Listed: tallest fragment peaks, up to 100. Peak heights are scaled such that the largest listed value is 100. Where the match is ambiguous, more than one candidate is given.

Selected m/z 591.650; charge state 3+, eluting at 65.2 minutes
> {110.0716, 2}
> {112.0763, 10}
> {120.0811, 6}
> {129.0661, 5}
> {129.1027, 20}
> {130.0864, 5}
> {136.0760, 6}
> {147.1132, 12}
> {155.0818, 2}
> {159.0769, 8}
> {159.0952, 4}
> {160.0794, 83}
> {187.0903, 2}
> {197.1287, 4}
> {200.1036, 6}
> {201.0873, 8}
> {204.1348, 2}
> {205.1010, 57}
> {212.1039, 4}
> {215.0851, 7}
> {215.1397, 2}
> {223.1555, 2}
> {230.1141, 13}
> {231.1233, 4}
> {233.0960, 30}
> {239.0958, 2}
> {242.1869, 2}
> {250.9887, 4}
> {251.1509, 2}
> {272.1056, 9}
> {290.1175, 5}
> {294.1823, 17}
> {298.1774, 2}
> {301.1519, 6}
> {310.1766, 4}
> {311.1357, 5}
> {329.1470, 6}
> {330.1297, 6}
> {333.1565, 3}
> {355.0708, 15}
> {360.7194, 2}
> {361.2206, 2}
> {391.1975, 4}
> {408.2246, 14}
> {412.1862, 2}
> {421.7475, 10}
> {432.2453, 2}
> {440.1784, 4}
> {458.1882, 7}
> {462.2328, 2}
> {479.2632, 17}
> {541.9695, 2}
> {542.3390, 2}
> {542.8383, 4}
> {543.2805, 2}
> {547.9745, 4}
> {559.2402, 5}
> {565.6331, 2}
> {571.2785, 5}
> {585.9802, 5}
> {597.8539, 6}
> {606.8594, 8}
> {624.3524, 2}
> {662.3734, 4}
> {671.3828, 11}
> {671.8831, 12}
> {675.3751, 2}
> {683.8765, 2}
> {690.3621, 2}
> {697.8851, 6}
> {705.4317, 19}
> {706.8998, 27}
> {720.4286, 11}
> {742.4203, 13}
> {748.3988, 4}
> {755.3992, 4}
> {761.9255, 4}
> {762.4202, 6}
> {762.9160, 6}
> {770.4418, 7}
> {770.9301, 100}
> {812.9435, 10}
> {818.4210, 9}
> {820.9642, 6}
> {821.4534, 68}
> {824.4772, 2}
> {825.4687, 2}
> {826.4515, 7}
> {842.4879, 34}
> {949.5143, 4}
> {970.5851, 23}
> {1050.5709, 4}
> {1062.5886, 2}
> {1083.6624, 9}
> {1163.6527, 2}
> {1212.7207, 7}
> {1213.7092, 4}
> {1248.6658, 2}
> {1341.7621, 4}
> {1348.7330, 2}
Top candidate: MTGAAEQ(deam)IKHILANFK
How sure: almost certain
Runners-up: nothing close
Formula: C79H129N21O23S; Bonds covered: 14 of 15
Ions assigned:
- 770.9301: y14²⁺
- 821.4534: y15²⁺
- 205.1010: a2
- 842.4879: y7
- 233.0960: b2
- 706.8998: y12²⁺
- 970.5851: y8
- 129.1027: y1-H2O
- 705.4317: y6
- 479.2632: y4
- 294.1823: y2
- 408.2246: y3
- 742.4203: y13²⁺
- 230.1141: int. TGA
- 671.8831: y11²⁺ iso1
- 147.1132: y1
- 671.3828: y11²⁺
- 812.9435: y15-NH3²⁺
- 421.7475: y7²⁺
- 1083.6624: y9
- 272.1056: b3-H2O
- 201.0873: int. AE
- 159.0769: int. TG
- 606.8594: y10²⁺
- 215.0851: b2-H2O
- 1212.7207: y10
- 762.9160: y14-NH3²⁺ iso1
- 762.4202: y14-NH3²⁺
- 120.0811: immonium F
- 330.1297: int. AEQ(deam)
- 200.1036: int. GAA
- 301.1519: int. TGAA
- 329.1470: int. GAAE
- 290.1175: b3
- 130.0864: y1-NH3
- 585.9802: precursor-NH3³⁺
- 129.0661: int. GA
- 761.9255: y14-H2O²⁺
- 391.1975: y3-NH3
- 547.9745: y15³⁺
- 662.3734: y11-H2O²⁺
- 1341.7621: y11
- 212.1039: int. TGA-H2O
- 333.1565: int. ANF
- 251.1509: int. HI
- 542.3390: y9²⁺
- 825.4687: y7-NH3
- 110.0716: immonium H
- 223.1555: int. HI-CO
- 462.2328: y4-NH3
- 242.1869: int. IK

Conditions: Sample organism: Homo sapiens. Note that fragmentation was by HCD.